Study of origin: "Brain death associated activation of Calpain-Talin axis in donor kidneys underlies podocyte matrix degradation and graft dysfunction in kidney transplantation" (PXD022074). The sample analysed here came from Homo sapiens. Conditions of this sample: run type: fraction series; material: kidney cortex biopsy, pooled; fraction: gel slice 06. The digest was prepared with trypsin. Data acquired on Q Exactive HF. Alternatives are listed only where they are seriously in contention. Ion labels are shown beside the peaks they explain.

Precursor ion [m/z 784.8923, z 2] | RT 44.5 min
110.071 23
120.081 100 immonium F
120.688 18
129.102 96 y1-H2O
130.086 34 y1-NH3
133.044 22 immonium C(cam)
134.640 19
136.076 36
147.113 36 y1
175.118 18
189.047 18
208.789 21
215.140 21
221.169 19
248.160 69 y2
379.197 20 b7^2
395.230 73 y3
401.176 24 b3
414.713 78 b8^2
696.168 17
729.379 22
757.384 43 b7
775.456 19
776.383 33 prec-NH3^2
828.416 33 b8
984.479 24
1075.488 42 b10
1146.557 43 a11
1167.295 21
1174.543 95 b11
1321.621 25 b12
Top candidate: REDVSGIASC[+57.0215]VFTK
Reliability: confident
Monoisotopic mass: 1567.7664 Da
Precursor mass error: +2.3 ppm
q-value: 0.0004
Residues whose order the peaks leave open: R1-D3, V4-I7, S9-C10